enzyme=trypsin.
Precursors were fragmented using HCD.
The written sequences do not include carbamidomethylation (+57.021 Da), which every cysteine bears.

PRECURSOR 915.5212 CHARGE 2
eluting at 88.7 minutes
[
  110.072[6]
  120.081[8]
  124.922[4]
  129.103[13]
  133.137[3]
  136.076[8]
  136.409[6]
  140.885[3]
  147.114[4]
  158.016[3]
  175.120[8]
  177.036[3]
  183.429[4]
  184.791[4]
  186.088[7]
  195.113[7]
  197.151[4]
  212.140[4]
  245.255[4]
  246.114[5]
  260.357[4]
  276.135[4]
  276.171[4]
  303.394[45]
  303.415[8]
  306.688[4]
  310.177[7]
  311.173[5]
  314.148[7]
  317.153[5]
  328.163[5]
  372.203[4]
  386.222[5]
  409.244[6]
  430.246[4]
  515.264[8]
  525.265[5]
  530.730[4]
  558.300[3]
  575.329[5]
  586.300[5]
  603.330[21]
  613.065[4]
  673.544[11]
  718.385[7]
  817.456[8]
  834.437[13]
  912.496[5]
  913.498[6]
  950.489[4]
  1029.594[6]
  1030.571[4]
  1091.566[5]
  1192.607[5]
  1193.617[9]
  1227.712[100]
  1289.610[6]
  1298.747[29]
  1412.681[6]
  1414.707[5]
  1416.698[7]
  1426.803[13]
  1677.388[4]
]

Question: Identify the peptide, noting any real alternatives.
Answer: KFQQAPTIVVNSAGITR - 0.99

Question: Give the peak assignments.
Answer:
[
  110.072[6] unassigned
  120.081[8] imm(F)
  124.922[4] unassigned
  129.103[13] unassigned
  133.137[3] unassigned
  136.076[8] unassigned
  136.409[6] unassigned
  140.885[3] unassigned
  147.114[4] unassigned
  158.016[3] unassigned
  175.120[8] y1
  177.036[3] unassigned
  183.429[4] unassigned
  184.791[4] unassigned
  186.088[7] unassigned
  195.113[7] unassigned
  197.151[4] unassigned
  212.140[4] unassigned
  245.255[4] unassigned
  246.114[5] unassigned
  260.357[4] unassigned
  276.135[4] internal FQ
  276.171[4] b2
  303.394[45] unassigned
  303.415[8] unassigned
  306.688[4] unassigned
  310.177[7] unassigned
  311.173[5] unassigned
  314.148[7] unassigned
  317.153[5] unassigned
  328.163[5] internal QQA
  372.203[4] unassigned
  386.222[5] b3-H2O
  409.244[6] unassigned
  430.246[4] unassigned
  515.264[8] b4-NH3
  525.265[5] unassigned
  530.730[4] unassigned
  558.300[3] unassigned
  575.329[5] a5
  586.300[5] b5-NH3
  603.330[21] b5
  613.065[4] unassigned
  673.544[11] unassigned
  718.385[7] y7
  817.456[8] y8
  834.437[13] unassigned
  912.496[5] unassigned
  913.498[6] unassigned
  950.489[4] unassigned
  1029.594[6] y10
  1030.571[4] unassigned
  1091.566[5] unassigned
  1192.607[5] unassigned
  1193.617[9] unassigned
  1227.712[100] y12
  1289.610[6] unassigned
  1298.747[29] y13
  1412.681[6] unassigned
  1414.707[5] unassigned
  1416.698[7] unassigned
  1426.803[13] y14
  1677.388[4] unassigned
]

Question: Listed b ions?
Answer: b2 and b5.

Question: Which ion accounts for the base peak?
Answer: Identity of m/z 1227.712: y12 - the last 12 residues (PTIVVNSAGITR), charge 1+.

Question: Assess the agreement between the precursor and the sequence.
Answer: Theory gives m/z 915.5152; the error is then +6.5 ppm.

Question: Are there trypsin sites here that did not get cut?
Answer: After K1; 1 in total.